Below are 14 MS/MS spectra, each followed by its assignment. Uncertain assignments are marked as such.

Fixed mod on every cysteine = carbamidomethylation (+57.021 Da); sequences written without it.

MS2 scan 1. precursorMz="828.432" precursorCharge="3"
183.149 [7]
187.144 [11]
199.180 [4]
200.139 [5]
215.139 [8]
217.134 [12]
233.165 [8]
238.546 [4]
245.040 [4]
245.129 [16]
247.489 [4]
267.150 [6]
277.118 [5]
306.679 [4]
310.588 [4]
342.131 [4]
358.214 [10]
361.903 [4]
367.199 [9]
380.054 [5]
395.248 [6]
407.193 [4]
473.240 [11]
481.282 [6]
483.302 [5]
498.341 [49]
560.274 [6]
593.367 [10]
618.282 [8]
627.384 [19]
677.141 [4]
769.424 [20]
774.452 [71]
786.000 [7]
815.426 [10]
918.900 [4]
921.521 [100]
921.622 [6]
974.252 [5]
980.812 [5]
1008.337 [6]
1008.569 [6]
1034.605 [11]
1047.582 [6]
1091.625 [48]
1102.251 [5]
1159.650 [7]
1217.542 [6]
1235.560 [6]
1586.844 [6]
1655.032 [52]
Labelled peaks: 498.341 [y4], 627.384 [y5 +E], 774.452 [y6 +F], 921.521 [y7 +F], 1034.605 [y8 +L], 1091.625 [y9 +G], 215.139 [b2 +LT], 187.144 [a2], 217.134 [int. PF-CO], 245.129 [int. PF], 277.118 [int. FE], 358.214 [int. PFI], 473.240 [int. PFID], 560.274 [int. PFIDS]
Best match: LTPFIDSSSTTNQGLFFEPIIR
Conf.: 0.90
Chemical formula: C114H175N27O35 | Monoisotopic mass: 2482.2744 Da | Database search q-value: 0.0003 | Taxon: Saccharomyces cerevisiae | Order not fixed by the main ion series: L1-T2, P3-Q13, P19-R22

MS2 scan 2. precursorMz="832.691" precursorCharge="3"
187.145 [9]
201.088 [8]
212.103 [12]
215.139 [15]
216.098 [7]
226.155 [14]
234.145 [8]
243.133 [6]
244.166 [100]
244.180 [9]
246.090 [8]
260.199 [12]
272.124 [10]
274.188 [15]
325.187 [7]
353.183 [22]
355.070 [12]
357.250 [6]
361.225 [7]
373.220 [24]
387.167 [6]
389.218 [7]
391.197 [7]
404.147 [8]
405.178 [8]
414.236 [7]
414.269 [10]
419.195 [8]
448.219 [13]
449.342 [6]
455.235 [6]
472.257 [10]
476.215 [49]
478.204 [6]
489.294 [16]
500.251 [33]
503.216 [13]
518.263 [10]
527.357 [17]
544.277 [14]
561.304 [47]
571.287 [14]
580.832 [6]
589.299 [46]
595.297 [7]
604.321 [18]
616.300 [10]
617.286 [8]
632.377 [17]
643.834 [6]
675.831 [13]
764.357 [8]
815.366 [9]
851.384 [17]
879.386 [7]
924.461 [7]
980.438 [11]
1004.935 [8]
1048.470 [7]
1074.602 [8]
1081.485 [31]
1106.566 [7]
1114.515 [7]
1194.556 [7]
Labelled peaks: 373.220 [y3 +PTR], 617.286 [y5 +ED], 764.357 [y6 +F], 851.384 [y7 +S], 980.438 [y8 +E], 1081.485 [y9 +T], 1194.556 [y10 +I], 246.090 [b2 +MN], 815.366 [y15-H2O++]
Best match: MNAESSDNGNAPNITESFEDPTR
Conf.: 0.90
Chemical formula: C100H154N30O43S | Monoisotopic mass: 2495.0507 Da | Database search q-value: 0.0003 | Taxon: Saccharomyces cerevisiae | Order not fixed by the main ion series: M1-N2, A3-N13, E19-D20, P21-R23

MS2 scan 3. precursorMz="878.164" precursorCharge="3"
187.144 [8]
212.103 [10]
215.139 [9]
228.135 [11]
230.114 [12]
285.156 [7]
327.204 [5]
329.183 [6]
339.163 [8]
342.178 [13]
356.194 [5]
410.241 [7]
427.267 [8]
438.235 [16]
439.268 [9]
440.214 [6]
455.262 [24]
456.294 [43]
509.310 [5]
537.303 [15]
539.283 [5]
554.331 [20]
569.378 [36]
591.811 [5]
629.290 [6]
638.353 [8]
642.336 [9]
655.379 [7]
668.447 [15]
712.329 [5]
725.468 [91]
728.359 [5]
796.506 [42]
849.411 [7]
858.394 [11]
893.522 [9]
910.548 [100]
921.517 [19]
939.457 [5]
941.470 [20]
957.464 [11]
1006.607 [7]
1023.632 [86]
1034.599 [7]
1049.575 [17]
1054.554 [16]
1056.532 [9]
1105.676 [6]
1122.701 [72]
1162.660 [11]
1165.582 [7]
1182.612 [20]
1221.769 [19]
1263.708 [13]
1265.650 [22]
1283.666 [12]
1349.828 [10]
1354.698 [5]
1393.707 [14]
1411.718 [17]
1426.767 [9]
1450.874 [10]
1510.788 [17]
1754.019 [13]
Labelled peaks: 456.294 [y4], 569.378 [y5 +L], 668.447 [y6 +V], 725.468 [y7 +G], 796.506 [y8 +A], 910.548 [y9 +N], 1023.632 [y10 +I], 1122.701 [y11 +V], 1221.769 [y12 +V], 1349.828 [y13 +Q], 1450.874 [y14 +T], 228.135 [b3 +AVG], 342.178 [b4 +N], 455.262 [b5 +I], 554.331 [b6 +V], 655.379 [b7 +T], 941.470 [b10 +GND], 1054.554 [b11 +L], 1182.612 [b12 +Q], 1283.666 [b13 +T], 1411.718 [b14 +Q], 1510.788 [b15 +V], 439.268 [y4-NH3], 893.522 [y9-NH3], 1006.607 [y10-NH3], 1105.676 [y11-NH3], 438.235 [b5-NH3], 537.303 [b6-NH3], 638.353 [b7-NH3], 1165.582 [b12-NH3], 1265.650 [b13-H2O], 1393.707 [b14-H2O], 427.267 [a5], 212.103 [int. QT-H2O], 230.114 [int. QT], 285.156 [int. GNI], 327.204 [int. NIV], 329.183 [int. TQV], 356.194 [int. INAG]
Best match: AVGNIVTGNDLQTQVVINAGVLPALR
Conf.: 0.99
Chemical formula: C115H198N34O36 | Monoisotopic mass: 2631.4708 Da | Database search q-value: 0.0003 | Taxon: Saccharomyces cerevisiae | Order not fixed by the main ion series: A1-G3, G8-D10, P23-R26

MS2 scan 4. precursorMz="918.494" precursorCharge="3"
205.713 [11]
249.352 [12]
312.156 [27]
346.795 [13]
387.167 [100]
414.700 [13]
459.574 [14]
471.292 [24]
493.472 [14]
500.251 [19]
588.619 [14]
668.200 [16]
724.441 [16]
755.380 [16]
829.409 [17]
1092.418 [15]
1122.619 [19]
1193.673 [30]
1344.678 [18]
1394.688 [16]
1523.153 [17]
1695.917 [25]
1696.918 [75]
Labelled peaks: 724.441 [y6], 1122.619 [y10], 1193.673 [y11 +A]
Best match: IGQFLVTDQNIMTVAANNVGIFLFK
Conf.: 0.60
Other contenders: other, 0.40

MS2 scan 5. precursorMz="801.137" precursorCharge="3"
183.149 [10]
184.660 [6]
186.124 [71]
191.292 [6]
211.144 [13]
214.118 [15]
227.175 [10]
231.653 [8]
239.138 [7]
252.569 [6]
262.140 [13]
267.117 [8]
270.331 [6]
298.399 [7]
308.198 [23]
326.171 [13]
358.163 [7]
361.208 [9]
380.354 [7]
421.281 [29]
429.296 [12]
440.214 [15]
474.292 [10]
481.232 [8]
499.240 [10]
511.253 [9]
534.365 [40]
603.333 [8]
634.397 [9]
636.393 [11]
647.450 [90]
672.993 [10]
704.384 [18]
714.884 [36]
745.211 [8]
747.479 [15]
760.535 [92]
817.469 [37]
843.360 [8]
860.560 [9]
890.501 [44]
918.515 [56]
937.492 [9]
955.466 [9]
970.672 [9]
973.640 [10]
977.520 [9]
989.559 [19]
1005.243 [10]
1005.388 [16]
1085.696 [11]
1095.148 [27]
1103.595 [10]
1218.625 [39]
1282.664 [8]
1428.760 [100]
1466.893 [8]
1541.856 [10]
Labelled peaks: 262.140 [y2 +DK], 361.208 [y3 +V], 474.292 [y4 +L], 603.333 [y5 +E], 704.384 [y6 +T], 817.469 [y7 +L], 918.515 [y8 +T], 989.559 [y9 +A], 1103.595 [y10 +N], 1218.625 [y11 +D], 1428.760 [y13 +PL], 714.884 [y13++], 1541.856 [y14 +L], 214.118 [b2 +NV], 634.397 [b6], 747.479 [b7 +I], 860.560 [b8 +I], 973.640 [b9 +L], 186.124 [a2], 183.149 [int. PI-CO], 211.144 [int. PI], 227.175 [int. IL], 308.198 [int. PPI], 326.171 [int. PLD], 421.281 [int. PPIL], 440.214 [int. PLDN], 511.253 [int. PLDNA], 534.365 [int. PPILI], 647.450 [int. PPILII]
Best match: NVPPILIILPLDNATLTELVDK
Conf.: 0.99
Chemical formula: C111H189N25O33 | Monoisotopic mass: 2400.3880 Da | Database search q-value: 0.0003 | Taxon: Saccharomyces cerevisiae | Order not fixed by the main ion series: N1-V2, P3-L6, P10-L11, D21-K22

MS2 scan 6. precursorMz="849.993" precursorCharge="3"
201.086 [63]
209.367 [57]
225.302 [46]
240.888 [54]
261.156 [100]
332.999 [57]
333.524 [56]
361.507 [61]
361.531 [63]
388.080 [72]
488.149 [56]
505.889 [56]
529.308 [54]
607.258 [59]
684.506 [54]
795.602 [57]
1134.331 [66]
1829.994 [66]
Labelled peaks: 261.156 [y2 +NK], 607.258 [y10++]
Best match: VAENM(ox)DADEDNDDDNDNEHINK
Conf.: 0.60
Other contenders: other, 0.40

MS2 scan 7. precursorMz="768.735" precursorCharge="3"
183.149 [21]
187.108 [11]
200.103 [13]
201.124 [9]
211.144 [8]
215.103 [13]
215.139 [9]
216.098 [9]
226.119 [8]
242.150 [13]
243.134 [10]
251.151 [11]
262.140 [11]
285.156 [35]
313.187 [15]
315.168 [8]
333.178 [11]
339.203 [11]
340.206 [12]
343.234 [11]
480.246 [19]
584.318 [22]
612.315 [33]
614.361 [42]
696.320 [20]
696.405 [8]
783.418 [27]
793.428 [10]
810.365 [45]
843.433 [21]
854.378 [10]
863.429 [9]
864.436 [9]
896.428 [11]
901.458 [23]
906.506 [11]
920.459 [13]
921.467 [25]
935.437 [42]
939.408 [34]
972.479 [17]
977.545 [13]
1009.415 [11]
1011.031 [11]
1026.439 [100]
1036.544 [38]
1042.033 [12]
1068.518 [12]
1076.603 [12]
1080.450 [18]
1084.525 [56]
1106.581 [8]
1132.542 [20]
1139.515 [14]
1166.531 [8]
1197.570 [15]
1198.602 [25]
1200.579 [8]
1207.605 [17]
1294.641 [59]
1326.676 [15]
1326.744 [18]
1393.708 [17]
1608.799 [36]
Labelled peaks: 1036.544 [y9], 1207.605 [y11 +GN], 1294.641 [y12 +S], 1393.708 [y13 +V], 285.156 [b3 +NGL], 696.405 [b7], 1608.799 [b16], 793.428 [y7-H2O], 242.150 [int. GLA], 313.187 [int. LAQ], 315.168 [int. VSQ]
Best match: NGLAQLVSQVSGNPQDHIDALK
Conf.: 0.90
Chemical formula: C98H162N30O34 | Monoisotopic mass: 2303.1870 Da | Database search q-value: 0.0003 | Taxon: Saccharomyces cerevisiae | Order not fixed by the main ion series: N1-L3, A4-V7, S8-Q9, G12-N13, P14-D16, H17-K22

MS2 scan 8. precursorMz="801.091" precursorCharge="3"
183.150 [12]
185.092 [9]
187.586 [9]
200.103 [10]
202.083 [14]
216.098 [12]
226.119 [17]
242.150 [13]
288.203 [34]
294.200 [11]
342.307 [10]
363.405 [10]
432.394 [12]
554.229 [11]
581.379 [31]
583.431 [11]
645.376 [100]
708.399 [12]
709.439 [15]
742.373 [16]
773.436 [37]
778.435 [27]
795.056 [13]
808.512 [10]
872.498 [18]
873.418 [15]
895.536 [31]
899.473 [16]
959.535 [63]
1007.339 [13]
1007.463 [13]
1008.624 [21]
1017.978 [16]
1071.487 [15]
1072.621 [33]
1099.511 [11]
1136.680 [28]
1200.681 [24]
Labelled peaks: 645.376 [y5], 773.436 [y6 +Q], 872.498 [y7 +V], 959.535 [y8 +S], 1072.621 [y9 +L], 1200.681 [y10 +Q], 202.083 [b2 +NS], 742.373 [b7], 873.418 [b8 +M], 581.379 [y5-CH4SO], 709.439 [y6-CH4SO], 895.536 [y8-CH4SO], 1008.624 [y9-CH4SO], 1136.680 [y10-CH4SO], 1071.487 [b10-NH3], 216.098 [int. TN], 226.119 [int. PQ], 242.150 [int. IQ]
Best match: NSTPQTLMTNIQLSVQPLLM(ox)R
Conf.: 0.90
Chemical formula: C102H177N29O33S2 | Monoisotopic mass: 2400.2505 Da | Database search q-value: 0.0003 | Taxon: Saccharomyces cerevisiae | Order not fixed by the main ion series: N1-S2, T3-L7, T9-I11, P17-R21

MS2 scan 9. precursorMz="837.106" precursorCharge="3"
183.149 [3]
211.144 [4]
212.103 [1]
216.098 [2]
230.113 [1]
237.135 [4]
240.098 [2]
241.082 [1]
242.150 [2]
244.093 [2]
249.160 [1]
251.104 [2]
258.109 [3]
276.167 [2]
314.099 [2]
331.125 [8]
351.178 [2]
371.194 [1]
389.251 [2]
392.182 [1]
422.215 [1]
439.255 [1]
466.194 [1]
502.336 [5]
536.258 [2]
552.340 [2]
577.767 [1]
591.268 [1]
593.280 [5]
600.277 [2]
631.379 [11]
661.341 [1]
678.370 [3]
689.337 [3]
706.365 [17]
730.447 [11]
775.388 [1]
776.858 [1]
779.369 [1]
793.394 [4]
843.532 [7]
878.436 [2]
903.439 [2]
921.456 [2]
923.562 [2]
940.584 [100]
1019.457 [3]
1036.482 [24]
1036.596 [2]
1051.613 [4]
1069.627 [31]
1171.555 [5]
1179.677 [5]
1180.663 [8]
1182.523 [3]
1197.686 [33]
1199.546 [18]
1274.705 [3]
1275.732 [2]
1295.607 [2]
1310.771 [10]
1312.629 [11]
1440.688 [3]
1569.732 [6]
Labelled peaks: 276.167 [y2 +TR], 389.251 [y3 +L], 502.336 [y4 +L], 631.379 [y5 +E], 730.447 [y6 +V], 843.532 [y7 +L], 940.584 [y8 +P], 1069.627 [y9 +E], 1197.686 [y10 +Q], 1310.771 [y11 +L], 237.135 [b2 +VH], 351.178 [b3 +N], 422.215 [b4 +A], 536.258 [b5 +N], 593.280 [b6 +G], 706.365 [b7 +I], 793.394 [b8 +S], 921.456 [b9 +Q], 1036.482 [b10 +D], 1199.546 [b11 +Y], 600.277 [b11++], 1312.629 [b12 +L], 1440.688 [b13 +Q], 1569.732 [b14 +E], 923.562 [y8-NH3], 1051.613 [y9-H2O], 1179.677 [y10-H2O], 1180.663 [y10-NH3], 689.337 [b7-NH3], 775.388 [b8-H2O], 903.439 [b9-H2O], 1019.457 [b10-NH3], 1182.523 [b11-NH3], 591.268 [b11-H2O++], 1295.607 [b12-NH3], 776.858 [b14-NH3++], 678.370 [a7], 1171.555 [a11], 183.149 [int. PL-CO], 211.144 [int. PL], 216.098 [int. SQ], 230.113 [int. QE-CO], 240.098 [int. QE-H2O], 242.150 [int. LQ], 244.093 [int. QD], 258.109 [int. QE], 331.125 [int. SQD], 371.194 [int. LQE], 392.182 [int. DYL], 439.255 [int. EPLV], 552.340 [int. PLVEL]
Best match: VHNANGISQDYLQEPLVELLTR
Conf.: 0.99
Chemical formula: C110H177N31O36 | Monoisotopic mass: 2508.2973 Da | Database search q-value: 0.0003 | Taxon: Saccharomyces cerevisiae | Order not fixed by the main ion series: V1-H2, T21-R22

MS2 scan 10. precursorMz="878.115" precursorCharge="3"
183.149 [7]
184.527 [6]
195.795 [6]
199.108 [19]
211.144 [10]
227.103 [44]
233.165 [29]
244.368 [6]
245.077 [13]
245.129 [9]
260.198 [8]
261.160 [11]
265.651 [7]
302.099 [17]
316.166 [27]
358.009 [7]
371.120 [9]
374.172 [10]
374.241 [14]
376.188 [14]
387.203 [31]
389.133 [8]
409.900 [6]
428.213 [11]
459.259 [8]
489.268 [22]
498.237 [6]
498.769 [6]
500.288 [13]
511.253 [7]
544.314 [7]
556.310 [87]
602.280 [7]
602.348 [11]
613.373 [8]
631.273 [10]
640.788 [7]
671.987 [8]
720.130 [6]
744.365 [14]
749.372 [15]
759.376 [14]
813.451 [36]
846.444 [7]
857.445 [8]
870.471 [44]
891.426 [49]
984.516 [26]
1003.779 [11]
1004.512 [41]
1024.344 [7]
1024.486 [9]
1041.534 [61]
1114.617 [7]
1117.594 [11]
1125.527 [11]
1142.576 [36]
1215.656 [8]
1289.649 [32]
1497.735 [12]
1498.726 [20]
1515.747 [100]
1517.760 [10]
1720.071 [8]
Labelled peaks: 260.198 [y2 +LK], 374.241 [y3 +N], 489.268 [y4 +D], 602.348 [y5 +L], 813.451 [y7 +PN], 870.471 [y8 +G], 984.516 [y9 +N], 1041.534 [y10 +G], 1142.576 [y11 +T], 1289.649 [y12 +F], 1515.747 [y14 +PE], 261.160 [b2 +FI], 376.188 [b3 +D], 602.280 [b5 +EP], 891.426 [b8 +FAA], 1004.512 [b9 +I], 1117.594 [b10 +L], 1497.735 [y14-H2O], 1498.726 [y14-NH3], 749.372 [y14-H2O++], 233.165 [a2], 183.149 [int. LP-CO], 199.108 [int. EP-CO], 211.144 [int. LP], 227.103 [int. EP], 245.077 [int. DE], 245.129 [int. PF], 316.166 [int. PFA], 374.172 [int. EPF], 387.203 [int. PFAA], 500.288 [int. PFAAI], 613.373 [int. PFAAIL]
Best match: FIDEPFAAILPEFTGNGPNLDNLK
Conf.: 0.99
Chemical formula: C122H182N28O37 | Monoisotopic mass: 2631.3221 Da | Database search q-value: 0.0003 | Taxon: Saccharomyces cerevisiae | Order not fixed by the main ion series: F1-I2, E4-P5, F6-A8, P11-E12, P18-N19, L23-K24

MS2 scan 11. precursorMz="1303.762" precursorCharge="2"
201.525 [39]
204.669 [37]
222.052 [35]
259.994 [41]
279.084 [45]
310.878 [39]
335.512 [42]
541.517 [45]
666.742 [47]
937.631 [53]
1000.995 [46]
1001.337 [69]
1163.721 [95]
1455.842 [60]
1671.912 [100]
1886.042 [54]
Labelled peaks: 937.631 [y8], 1163.721 [y10 +PE], 1455.842 [y12 +YE]
Best match: AIIPTLITLSQYEPELVLPVLQR
Conf.: 0.60
Other contenders: other, 0.40

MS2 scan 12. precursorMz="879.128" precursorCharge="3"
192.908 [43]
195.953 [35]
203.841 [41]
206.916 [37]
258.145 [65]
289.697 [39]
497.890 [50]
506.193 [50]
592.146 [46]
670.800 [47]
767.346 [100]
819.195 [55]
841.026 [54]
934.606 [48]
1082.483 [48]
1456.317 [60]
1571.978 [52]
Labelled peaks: 767.346 [y6], 1082.483 [y9 +DSI], 258.145 [b3 +SGL]
Best match: SGLLATTINTLLQNLDSIPNHDER
Conf.: 0.60
Other contenders: other, 0.40

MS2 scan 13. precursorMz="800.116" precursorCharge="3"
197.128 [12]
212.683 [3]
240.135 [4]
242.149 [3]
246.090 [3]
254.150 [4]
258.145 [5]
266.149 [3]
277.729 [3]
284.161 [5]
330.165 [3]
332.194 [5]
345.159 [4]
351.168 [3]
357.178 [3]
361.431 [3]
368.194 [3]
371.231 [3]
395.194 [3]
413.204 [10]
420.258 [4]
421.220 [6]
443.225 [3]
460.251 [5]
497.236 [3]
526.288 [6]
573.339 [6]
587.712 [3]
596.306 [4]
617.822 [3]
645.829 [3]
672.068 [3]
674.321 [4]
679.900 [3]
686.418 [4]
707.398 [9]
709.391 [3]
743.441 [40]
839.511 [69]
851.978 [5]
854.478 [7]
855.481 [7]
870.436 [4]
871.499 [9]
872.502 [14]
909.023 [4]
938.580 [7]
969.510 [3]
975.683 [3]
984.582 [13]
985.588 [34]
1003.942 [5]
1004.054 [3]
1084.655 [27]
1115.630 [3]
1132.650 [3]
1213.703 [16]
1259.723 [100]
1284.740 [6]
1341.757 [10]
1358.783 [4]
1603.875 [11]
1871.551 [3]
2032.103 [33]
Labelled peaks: 839.511 [y7], 420.258 [y7++], 938.580 [y8 +V], 1259.723 [y11 +PSH], 1358.783 [y12 +V], 679.900 [y12++], 1603.875 [y14 +NM], 851.978 [y15++ +V], 2032.103 [y18 +SEI], 1341.757 [y12-NH3], 197.128 [int. PV], 246.090 [int. NM], 266.149 [int. PVS-H2O], 284.161 [int. PVS], 330.165 [int. SEI], 345.159 [int. VNM], 413.204 [int. PVSE], 421.220 [int. VPSH], 526.288 [int. PVSEI]
Best match: VAPVSEIVNMVPSHVPQVLINR
Conf.: 0.90
Chemical formula: C107H180N30O30S | Monoisotopic mass: 2397.3202 Da | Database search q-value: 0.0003 | Taxon: Saccharomyces cerevisiae | Order not fixed by the main ion series: V1-V4, S5-I7, N9-M10, P12-H14, P16-R22

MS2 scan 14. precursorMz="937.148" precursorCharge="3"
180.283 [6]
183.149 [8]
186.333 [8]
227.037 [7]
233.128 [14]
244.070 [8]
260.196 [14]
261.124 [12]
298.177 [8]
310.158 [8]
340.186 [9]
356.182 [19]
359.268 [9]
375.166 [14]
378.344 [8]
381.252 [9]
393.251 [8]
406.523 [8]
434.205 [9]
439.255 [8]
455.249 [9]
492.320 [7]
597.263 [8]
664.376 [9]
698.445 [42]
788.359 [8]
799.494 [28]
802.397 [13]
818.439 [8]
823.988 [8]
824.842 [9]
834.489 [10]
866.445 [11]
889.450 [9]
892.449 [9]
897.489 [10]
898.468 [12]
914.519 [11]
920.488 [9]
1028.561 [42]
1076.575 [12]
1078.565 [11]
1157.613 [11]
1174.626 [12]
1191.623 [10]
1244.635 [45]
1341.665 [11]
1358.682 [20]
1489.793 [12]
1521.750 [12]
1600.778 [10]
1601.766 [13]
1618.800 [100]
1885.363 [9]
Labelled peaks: 260.196 [y2 +LK], 359.268 [y3 +V], 698.445 [y6 +PLE], 799.494 [y7 +T], 914.519 [y8 +D], 1028.561 [y9 +N], 1157.613 [y10 +E], 1244.635 [y11 +S], 1358.682 [y12 +N], 1521.750 [y13 +Y], 1618.800 [y14 +P], 866.445 [y15++ +L], 1078.565 [b10], 1191.623 [b11 +L], 1341.665 [y12-NH3], 1600.778 [y14-H2O], 1601.766 [y14-NH3], 897.489 [b9-H2O], 898.468 [b9-NH3], 1174.626 [b11-NH3], 233.128 [int. PY-CO], 261.124 [int. PY], 298.177 [int. PSI], 340.186 [int. PLE], 375.166 [int. PYN], 439.255 [int. PLEV]
Best match: YNGPSIVLAYLPYNSENDTPLEVLK
Conf.: 0.98
Chemical formula: C129H197N29O41 | Monoisotopic mass: 2808.4222 Da | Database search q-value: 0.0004 | Taxon: Saccharomyces cerevisiae | Order not fixed by the main ion series: Y1-Y10, P20-E22, L24-K25

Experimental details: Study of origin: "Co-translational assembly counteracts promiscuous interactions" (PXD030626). Species: Saccharomyces cerevisiae. The protein sample was treated with trypsin for digestion. Spectrometer: Orbitrap Fusion Lumos. Processing: isotope clusters collapsed and converted to charge 1; other peaks left as measured.